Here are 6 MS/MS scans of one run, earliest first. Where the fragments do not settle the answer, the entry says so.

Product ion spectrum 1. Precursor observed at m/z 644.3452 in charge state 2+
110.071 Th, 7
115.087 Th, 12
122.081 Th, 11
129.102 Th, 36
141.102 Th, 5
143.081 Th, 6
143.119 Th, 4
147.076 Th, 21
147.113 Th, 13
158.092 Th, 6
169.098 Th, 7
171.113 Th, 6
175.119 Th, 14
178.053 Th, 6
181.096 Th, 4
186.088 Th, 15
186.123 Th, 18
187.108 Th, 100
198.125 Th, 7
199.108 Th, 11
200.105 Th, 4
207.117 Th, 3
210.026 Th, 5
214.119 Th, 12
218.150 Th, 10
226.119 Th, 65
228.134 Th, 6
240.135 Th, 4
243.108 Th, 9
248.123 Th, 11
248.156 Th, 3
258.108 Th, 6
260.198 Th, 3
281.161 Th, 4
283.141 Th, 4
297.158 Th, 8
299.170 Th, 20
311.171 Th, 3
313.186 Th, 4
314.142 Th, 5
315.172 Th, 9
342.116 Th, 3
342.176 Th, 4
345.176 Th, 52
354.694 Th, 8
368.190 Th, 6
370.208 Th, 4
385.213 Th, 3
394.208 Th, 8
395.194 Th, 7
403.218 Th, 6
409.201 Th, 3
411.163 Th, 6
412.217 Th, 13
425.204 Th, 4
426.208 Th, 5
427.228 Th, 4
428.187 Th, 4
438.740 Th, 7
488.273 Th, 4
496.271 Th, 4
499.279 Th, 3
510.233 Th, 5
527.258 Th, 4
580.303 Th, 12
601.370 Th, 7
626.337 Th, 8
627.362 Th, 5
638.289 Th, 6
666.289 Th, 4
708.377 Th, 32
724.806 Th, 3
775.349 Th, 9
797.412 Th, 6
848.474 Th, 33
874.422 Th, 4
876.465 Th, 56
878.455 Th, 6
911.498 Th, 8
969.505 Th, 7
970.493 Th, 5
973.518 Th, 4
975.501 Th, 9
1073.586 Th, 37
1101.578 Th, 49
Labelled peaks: 187.11 = y2; 412.22 = y4; 580.30 = y6; 708.38 = b7; 354.69 = b7 2+; 403.22 = b8 2+; 876.47 = b9; 438.74 = b9 2+; 973.52 = b10; 1101.58 = b11; 169.10 = y2-H2O; 394.21 = y4-H2O; 395.19 = y4-NH3; 848.47 = a9; 1073.59 = a11
First choice: ASRAPPQPAPQPA - doubtful, 35%; ASRPAPQPAPQPA - doubtful, 35%
Two adjacent residues could be the other way round.

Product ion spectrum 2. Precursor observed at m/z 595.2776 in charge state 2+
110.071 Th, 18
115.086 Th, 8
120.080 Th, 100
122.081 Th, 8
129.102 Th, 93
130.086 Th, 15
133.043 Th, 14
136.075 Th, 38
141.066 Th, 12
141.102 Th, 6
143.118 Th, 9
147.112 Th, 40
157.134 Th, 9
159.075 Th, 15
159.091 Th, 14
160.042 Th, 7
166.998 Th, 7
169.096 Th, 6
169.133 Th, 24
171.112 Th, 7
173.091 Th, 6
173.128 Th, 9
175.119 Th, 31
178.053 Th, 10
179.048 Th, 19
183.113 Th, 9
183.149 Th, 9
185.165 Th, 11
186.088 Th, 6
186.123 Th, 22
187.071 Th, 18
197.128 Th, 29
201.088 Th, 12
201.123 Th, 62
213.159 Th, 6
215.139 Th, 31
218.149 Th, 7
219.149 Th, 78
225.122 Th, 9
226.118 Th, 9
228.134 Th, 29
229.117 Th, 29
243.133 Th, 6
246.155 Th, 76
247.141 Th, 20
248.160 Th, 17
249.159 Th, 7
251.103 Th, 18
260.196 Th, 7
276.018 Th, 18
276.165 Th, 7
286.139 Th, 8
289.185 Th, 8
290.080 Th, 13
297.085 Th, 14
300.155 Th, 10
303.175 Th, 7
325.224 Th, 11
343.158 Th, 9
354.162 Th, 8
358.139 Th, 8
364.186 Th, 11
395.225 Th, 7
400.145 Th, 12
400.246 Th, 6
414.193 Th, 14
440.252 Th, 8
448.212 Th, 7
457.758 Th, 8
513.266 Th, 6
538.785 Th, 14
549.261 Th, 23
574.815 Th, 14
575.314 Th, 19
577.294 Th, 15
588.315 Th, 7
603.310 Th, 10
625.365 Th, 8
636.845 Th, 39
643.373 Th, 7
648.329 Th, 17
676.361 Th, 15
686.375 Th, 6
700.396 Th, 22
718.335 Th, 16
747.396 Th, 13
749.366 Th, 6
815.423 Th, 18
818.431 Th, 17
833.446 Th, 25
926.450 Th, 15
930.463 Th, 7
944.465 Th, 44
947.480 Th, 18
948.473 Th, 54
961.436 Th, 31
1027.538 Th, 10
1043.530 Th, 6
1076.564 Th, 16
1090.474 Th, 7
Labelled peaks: -
First choice: not identified

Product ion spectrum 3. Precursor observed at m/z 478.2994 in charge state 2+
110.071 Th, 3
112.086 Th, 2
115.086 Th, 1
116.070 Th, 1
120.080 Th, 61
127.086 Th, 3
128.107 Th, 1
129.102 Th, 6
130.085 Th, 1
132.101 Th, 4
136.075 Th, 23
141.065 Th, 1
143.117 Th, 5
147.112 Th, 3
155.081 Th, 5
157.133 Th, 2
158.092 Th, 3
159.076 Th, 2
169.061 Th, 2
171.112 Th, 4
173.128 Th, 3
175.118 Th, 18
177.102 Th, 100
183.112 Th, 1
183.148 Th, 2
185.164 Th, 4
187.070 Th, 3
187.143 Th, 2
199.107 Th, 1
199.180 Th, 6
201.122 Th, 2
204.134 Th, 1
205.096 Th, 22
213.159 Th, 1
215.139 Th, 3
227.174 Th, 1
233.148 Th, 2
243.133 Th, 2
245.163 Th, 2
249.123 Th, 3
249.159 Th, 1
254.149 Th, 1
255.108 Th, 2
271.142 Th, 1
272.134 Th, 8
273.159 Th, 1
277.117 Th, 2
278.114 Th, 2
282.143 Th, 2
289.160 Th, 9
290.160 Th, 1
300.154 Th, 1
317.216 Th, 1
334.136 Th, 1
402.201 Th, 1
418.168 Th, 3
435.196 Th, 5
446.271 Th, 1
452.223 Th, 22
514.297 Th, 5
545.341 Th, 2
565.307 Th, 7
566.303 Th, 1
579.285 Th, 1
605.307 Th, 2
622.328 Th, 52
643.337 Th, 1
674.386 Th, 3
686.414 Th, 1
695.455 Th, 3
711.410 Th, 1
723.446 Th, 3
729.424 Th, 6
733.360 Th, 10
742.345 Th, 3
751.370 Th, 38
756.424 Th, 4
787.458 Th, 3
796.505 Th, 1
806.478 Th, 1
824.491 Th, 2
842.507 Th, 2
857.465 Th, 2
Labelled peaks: 132.10 = y1; 233.15 = y2; 729.42 = y7; 842.51 = y8; 227.17 = b2; 723.45 = b7; 824.49 = b8; 215.14 = y2-H2O; 711.41 = y7-H2O; 806.48 = b8-H2O; 199.18 = a2; 695.46 = a7; 796.51 = a8; 112.09 = R-NH3 immonium
First choice: LLARPTATL - doubtful, 35%

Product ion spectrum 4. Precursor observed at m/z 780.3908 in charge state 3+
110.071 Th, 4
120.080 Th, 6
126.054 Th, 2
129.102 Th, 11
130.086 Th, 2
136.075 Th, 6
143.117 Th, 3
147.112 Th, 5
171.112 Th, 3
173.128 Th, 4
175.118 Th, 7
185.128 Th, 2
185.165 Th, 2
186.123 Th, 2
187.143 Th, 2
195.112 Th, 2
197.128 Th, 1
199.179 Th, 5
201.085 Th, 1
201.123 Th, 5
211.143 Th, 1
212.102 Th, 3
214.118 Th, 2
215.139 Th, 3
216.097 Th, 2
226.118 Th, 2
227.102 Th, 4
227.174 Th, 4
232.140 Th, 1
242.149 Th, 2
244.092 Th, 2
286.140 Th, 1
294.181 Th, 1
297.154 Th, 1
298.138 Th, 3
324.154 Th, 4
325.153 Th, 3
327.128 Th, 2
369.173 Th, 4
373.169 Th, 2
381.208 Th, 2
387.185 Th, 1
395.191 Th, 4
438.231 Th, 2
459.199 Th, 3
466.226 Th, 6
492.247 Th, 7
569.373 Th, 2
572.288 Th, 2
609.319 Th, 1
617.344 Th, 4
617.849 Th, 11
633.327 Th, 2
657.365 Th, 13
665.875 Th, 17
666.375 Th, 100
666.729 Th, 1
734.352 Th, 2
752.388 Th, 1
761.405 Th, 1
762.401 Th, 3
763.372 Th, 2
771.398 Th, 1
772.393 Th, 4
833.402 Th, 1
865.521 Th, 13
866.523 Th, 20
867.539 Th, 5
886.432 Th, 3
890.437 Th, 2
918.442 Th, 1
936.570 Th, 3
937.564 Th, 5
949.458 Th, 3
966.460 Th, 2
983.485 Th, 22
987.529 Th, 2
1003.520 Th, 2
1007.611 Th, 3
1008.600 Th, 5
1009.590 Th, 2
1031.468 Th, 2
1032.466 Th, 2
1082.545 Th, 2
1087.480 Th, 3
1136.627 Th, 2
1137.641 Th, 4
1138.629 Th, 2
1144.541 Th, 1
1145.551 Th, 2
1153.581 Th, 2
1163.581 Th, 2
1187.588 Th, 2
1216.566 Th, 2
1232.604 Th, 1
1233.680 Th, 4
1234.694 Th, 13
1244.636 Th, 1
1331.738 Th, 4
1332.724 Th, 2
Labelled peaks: -
First choice: none found

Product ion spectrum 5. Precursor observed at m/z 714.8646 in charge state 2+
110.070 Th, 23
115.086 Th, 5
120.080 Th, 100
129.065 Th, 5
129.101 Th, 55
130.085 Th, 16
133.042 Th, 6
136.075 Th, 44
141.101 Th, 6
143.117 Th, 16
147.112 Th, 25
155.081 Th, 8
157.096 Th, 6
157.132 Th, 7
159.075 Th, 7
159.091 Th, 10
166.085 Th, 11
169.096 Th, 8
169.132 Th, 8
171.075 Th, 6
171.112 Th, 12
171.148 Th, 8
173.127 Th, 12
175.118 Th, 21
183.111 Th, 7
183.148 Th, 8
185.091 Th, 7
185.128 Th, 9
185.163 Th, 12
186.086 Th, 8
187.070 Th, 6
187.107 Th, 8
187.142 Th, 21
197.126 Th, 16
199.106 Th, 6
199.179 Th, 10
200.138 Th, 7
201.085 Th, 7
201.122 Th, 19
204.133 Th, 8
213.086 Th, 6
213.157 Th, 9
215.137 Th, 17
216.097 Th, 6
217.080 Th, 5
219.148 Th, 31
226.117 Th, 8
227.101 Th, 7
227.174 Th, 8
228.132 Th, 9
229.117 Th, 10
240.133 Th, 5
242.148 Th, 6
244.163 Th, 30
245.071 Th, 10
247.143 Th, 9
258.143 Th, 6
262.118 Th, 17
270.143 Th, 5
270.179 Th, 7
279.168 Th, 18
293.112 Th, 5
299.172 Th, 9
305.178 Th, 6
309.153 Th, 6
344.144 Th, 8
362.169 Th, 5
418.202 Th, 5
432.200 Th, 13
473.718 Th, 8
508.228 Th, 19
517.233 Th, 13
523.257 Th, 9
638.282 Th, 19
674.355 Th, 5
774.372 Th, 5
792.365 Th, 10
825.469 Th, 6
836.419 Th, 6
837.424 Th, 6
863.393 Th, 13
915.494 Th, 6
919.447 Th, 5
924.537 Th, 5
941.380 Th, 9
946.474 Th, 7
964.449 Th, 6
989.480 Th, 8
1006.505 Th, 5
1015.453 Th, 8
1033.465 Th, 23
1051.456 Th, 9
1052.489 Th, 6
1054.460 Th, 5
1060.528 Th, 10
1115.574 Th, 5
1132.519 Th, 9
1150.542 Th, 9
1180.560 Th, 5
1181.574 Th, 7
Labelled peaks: 166.09 = y1; 279.17 = y2; 201.12 = b2; 258.14 = b3; 523.26 = b5; 638.28 = b6; 792.37 = b8; 863.39 = b9; 432.20 = b9 2+; 964.45 = b10; 1150.54 = b12; 183.11 = b2-H2O; 240.13 = b3-H2O; 473.72 = b10-H2O 2+; 1033.47 = b11-H2O; 517.23 = b11-H2O 2+; 1132.52 = b12-H2O; 173.13 = a2; 226.12 = internal PGA; 110.07 = H immonium; 120.08 = F immonium
First choice: SIGHQDPGATSVLF - confident, 99%
Precursor error: +7.1 ppm; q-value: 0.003; Stretches of unproven order: S1-I2, H4-Q5, P7-G8, S11-V12

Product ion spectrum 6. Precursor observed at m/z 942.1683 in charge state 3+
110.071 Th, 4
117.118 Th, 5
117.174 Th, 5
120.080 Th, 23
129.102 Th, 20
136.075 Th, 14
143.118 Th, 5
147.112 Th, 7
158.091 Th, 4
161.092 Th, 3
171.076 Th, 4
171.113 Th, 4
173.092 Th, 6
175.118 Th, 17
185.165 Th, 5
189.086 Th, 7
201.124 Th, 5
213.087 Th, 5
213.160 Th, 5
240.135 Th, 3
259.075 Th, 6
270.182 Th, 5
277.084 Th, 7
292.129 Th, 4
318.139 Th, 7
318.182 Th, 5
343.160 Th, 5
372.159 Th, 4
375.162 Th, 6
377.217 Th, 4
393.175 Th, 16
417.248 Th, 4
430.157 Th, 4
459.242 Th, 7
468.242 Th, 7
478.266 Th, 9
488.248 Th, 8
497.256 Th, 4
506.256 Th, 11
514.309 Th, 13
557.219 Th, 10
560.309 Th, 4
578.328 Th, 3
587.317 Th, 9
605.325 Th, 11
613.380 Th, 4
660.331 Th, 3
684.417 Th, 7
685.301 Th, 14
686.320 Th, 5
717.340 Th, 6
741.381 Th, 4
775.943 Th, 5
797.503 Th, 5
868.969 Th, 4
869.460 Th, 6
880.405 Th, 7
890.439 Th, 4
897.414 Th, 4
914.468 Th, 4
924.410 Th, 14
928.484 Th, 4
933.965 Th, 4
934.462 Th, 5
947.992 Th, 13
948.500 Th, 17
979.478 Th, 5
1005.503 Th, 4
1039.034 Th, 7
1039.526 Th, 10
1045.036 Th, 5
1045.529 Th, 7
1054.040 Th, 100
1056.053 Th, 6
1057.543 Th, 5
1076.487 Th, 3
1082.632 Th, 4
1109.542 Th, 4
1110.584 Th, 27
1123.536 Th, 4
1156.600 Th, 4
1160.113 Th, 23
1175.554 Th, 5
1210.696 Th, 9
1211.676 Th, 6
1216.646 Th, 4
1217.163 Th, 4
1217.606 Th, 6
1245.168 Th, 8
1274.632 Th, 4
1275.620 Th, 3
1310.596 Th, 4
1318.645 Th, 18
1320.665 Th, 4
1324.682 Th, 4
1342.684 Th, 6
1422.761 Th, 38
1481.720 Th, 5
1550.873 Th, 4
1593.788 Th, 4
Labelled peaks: 175.12 = y1; 514.31 = y5; 613.38 = y6; 684.42 = y7; 797.50 = y8; 1082.63 = y11; 1210.70 = y12; 1422.76 = y14; 1550.87 = y15; 775.94 = y15 2+; 868.97 = y17 2+; 947.99 = y19 2+; 1005.50 = y20 2+; 1054.04 = y21 2+; 1110.58 = y22 2+; 1160.11 = y23 2+; 1216.65 = y24 2+; 1245.17 = y25 2+; 189.09 = b2; 393.18 = b4; 506.26 = b5; 605.33 = b6; 1274.63 = b13; 158.09 = y1-NH3; 1045.04 = y21-H2O 2+; 1045.53 = y21-NH3 2+; 171.08 = b2-H2O; 318.14 = b3-H2O; 375.16 = b4-H2O; 488.25 = b5-H2O; 587.32 = b6-H2O; 741.38 = b15-H2O 2+; 161.09 = a2; 478.27 = a5; 143.12 = internal GI-CO; 171.11 = internal GI; 185.17 = internal IV-CO; 213.09 = internal PD; 213.16 = internal IV; 270.18 = internal GIV; 292.13 = internal SFG; 318.18 = internal FGI; 417.25 = internal FGIV; 430.16 = internal DQGE; 557.22 = internal PDSAGE; 120.08 = F immonium; 948.50 = y19 2+ 13C
First choice: TSFGIVIPDSAGEKPDQGEVIAVGPGKR - confident, 99%
Precursor error: +2.3 ppm; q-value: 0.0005; Stretches of unproven order: T1-S2, S10-A11, G12-E13, P15-D16, G18-V20, G24-K27

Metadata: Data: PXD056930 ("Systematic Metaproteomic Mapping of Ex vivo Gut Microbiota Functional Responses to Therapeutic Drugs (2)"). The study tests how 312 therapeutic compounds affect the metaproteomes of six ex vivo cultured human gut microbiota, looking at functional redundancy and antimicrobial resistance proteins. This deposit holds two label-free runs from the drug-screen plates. Recorded for this sample: organism: human gut metagenome; material: feces (ex vivo cultured gut microbiota). Peptides were produced with trypsin as the protease. The fragmentation method was HCD, and the measurements were made on Orbitrap Exploris 480.